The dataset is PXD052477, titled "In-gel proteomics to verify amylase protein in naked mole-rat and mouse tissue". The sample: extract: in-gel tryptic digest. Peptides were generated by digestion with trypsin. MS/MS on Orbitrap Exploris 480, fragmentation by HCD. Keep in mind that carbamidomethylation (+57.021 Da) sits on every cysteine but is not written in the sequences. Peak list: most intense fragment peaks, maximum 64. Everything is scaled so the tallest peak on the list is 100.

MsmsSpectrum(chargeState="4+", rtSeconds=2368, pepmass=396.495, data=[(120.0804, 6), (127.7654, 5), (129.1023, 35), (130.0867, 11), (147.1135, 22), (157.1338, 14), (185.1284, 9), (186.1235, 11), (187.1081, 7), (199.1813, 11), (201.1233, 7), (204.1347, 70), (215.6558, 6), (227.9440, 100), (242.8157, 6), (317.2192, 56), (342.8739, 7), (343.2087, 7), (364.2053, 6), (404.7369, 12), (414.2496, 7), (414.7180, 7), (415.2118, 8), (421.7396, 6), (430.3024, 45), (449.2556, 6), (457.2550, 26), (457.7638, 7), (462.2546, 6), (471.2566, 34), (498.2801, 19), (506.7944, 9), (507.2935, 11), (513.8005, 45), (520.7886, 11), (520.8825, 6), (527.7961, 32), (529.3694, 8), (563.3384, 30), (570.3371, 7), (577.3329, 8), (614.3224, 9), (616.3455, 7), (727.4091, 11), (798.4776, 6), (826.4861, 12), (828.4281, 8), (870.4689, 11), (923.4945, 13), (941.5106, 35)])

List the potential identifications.
LAEREKVDLVLLGK, probability 99%

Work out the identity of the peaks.
- 129.1023: y1-H2O
- 130.0867: y1-NH3
- 147.1135: y1
- 157.1338: a2
- 185.1284: b2
- 186.1235: y2-H2O
- 187.1081: y2-NH3
- 204.1347: y2
- 215.6558: y4²⁺
- 317.2192: y3
- 364.2053: b6²⁺
- 404.7369: b7-H2O²⁺
- 414.2496: int(REK)
- 430.3024: y4
- 462.2546: b8-H2O²⁺
- 471.2566: b8²⁺
- 527.7961: b9²⁺
- 529.3694: y5
- 577.3329: b10²⁺
- 727.4091: b6
- 826.4861: b7
- 923.4945: b8-H2O
- 941.5106: b8

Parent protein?
Electron transfer flavoprotein subunit beta (GW7_13252, G5BR85, Heterocephalus glaber), residues 133 to 146; the same sequence is also encoded elsewhere (other genes: 1).

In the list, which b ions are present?
b2, b6, b7, b8, b9 and b10.